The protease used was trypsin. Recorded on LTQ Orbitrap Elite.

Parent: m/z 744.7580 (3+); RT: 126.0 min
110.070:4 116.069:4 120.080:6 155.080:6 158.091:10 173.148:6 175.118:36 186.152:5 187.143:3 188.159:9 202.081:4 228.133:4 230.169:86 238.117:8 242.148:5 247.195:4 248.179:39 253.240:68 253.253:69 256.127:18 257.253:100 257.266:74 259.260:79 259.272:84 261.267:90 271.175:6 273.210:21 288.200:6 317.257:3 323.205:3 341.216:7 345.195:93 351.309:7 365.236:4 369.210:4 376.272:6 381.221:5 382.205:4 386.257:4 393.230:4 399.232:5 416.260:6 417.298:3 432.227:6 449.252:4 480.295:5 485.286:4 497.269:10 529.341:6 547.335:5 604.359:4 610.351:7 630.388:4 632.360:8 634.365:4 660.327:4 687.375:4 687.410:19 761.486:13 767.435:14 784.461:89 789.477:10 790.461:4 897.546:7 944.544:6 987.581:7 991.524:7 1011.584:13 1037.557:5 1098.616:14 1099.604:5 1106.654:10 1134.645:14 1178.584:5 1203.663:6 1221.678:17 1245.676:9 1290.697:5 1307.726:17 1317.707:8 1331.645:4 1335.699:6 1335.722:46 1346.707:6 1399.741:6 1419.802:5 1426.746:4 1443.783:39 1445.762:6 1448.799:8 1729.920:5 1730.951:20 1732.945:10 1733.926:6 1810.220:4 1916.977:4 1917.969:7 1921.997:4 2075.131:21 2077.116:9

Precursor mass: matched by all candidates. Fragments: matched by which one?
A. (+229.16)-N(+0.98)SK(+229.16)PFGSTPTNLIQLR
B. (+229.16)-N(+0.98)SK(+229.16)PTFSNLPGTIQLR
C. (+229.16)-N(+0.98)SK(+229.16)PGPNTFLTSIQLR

Final answer: B, (+229.16)-N(+0.98)SK(+229.16)PTFSNLPGTIQLR. Matching b and y ions: 9 for A, 21 for B and 9 for C.

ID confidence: 0.99
Ion assignments: {"b1": 345.20, "y7": 784.46, "cleaved tag": 230.17, "b8": 1335.72, "y13": 1443.78, "y1": 175.12, "y6": 687.41, "PGT internal": 256.13, "b7": 1221.68, "a8": 1307.73, "y7-NH3": 767.44, "y10": 1098.62, "b6": 1134.65, "y9": 1011.58, "a3": 761.49, "PGTIQ internal": 497.27, "b3": 789.48, "y1-NH3": 158.09, "a6": 1106.65, "y11": 1245.68, "b8-H2O": 1317.71, "PGT-H2O internal": 238.12, "b9": 1448.80, "b5": 987.58, "PGTIQL internal": 610.35, "y8": 897.55, "y4": 529.34, "b2": 432.23, "b7-H2O": 1203.66, "y15^2": 944.54, "y2": 288.20, "immonium F": 120.08, "y2-NH3": 271.18, "y3": 416.26, "y3-NH3": 399.23, "y13-NH3": 1426.75, "y5": 630.39, "b5-H2O^2": 485.29, "LPGT internal": 369.21, "PTFSNL internal": 660.33, "NLPG internal": 382.21}